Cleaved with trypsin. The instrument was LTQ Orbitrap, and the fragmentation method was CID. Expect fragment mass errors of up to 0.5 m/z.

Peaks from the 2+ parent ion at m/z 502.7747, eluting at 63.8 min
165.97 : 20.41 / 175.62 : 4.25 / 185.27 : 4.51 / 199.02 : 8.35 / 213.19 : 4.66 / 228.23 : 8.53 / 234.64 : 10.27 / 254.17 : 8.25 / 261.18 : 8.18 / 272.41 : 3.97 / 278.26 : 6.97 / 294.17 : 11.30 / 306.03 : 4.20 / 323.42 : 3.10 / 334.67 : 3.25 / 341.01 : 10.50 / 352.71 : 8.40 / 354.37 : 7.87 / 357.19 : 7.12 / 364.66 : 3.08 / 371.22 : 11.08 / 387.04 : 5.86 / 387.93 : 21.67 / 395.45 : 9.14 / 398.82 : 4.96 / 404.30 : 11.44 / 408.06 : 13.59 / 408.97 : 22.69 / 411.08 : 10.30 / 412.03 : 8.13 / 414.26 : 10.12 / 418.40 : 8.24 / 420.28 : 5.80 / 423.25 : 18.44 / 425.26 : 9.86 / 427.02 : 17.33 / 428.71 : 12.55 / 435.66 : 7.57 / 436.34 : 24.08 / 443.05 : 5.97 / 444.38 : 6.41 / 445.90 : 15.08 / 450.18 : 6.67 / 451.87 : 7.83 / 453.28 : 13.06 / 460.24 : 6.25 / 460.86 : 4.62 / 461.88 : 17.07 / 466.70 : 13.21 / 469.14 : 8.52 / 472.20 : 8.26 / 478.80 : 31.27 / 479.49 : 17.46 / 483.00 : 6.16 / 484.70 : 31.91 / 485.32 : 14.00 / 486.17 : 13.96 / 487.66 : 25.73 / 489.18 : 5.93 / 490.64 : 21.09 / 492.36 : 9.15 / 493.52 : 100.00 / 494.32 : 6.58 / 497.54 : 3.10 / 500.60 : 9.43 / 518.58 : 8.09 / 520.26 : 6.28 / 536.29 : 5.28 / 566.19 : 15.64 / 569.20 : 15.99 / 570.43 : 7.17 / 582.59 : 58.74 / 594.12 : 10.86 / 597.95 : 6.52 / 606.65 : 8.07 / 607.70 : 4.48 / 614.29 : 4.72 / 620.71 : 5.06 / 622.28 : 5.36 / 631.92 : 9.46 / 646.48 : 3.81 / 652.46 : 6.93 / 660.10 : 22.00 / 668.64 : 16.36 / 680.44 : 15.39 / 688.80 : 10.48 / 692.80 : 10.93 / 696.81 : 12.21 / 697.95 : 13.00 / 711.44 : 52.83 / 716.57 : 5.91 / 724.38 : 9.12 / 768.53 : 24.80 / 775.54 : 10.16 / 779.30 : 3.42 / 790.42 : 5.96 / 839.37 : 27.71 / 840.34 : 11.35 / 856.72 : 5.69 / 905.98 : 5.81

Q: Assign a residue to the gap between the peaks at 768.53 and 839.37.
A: The peaks are 70.84 apart, matching alanine (A) with residue mass 71.04.

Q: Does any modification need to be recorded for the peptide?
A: No modification to report.

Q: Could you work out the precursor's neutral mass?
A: (m/z − 1.00728) × 2 = 1003.535 Da.

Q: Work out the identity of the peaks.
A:
165.97,y1+
294.17,y3+
423.25,y4+
536.29,y5+
213.19,b2+
582.59,b5+
711.44,b6+
768.53,b7+
839.37,b8+
646.48,y6-H2O+
185.27,a2+
493.52,parent-H2O++
840.34,b8+ isotope

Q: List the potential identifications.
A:
1. VIQQLEGAF, probability 0.99

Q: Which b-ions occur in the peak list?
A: b2, b5, b6, b7 and b8.

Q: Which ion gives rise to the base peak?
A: m/z 493.52 = parent-H2O++; the whole peptide after loss of water.

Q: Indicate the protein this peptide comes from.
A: Glutamine--fructose-6-phosphate aminotransferase [isomerizing] 1 (GFPT1, Q06210), residues 177 to 185; it is shared, with other genes numbering 1.